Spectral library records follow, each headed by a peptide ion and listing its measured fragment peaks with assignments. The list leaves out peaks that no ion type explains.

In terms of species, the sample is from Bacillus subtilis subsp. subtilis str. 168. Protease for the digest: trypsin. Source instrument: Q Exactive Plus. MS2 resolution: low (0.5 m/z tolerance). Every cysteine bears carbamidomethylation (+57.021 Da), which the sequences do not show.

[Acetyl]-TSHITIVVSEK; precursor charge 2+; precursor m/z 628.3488
213.1	155	b2-H2O
276.3	27	y2
350.1	248	b3-H2O
351.2	41	b3-H2O iso1
363.3	152	y3
368.1	103	b3
462.4	149	y4
481.3	92	b4
513.6	486	y9(2+)
556.9	169	y10(2+)
561.3	159	y5
564.4	94	b5-H2O
674.4	159	y6
675.5	23	y6 iso1
677.3	59	b6-H2O
678.3	15	b6-H2O iso1
758.5	23	y7-NH3
775.5	999	y7
888.6	568	y8
889.7	95	y8 iso1
893.5	40	b8
1007.6	53	y9-H2O
1025.6	924	y9
1026.6	283	y9 iso1
Probability: 85%

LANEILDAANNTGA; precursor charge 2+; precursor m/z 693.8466
248.3	37	y3
476.2	532	y5
523.4	129	b5-H2O
541.2	362	b5
547.1	347	y6
618.3	265	y7
637.3	219	b6-NH3
654.3	859	b6
733.4	354	y8
840.6	213	b8
846.5	170	y9
911.4	999	b9
1025.5	117	b10
1185.4	37	y12-NH3
1222.5	73	b12-H2O
Probability: 99%

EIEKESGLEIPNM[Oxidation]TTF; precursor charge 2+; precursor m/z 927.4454
482.3	16	b4-H2O
515.2	16	y4
708.3	38	y6-H2O
726.4	999	y6
727.4	188	y6 iso1
839.4	265	y7
840.5	77	y7 iso1
845.2	84	b15(2+)
886.4	175	b8
887.4	34	b8 iso1
968.4	73	y8
969.3	28	y8 iso1
997.4	47	b9-H2O
1015.5	183	b9
1016.6	63	b9 iso1
1110.5	198	b10-H2O
1128.5	805	b10
1129.6	267	b10 iso1
1138.6	27	y10
Probability: 99%

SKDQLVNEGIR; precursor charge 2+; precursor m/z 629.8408
199.2	27	b2-NH3
216.2	79	b2
313.3	132	b3-H2O
331.3	142	b3
345.3	215	y3
441.3	38	b4-H2O
442.3	70	b4-NH3
456.1	84	y8-H2O(2+)
474.4	129	y4
555.3	139	b5-NH3
572.5	119	b5
588.4	773	y5
589.5	244	y5 iso1
653.4	40	b6-H2O
670.5	37	y6-NH3
671.5	115	b6
687.5	999	y6
688.6	277	y6 iso1
800.5	466	y7
801.6	156	y7 iso1
910.6	26	y8-H2O
911.7	102	y8-NH3
912.8	33	y8-NH3 iso1
914.4	92	b8
915.4	34	b8 iso1
928.6	433	y8
929.6	187	y8 iso1
1025.7	44	y9-H2O
1026.7	66	y9-NH3
1027.6	26	y9-NH3 iso1
1043.6	860	y9
1044.6	385	y9 iso1
1067.6	20	b10-NH3
1084.5	75	b10
Probability: 99%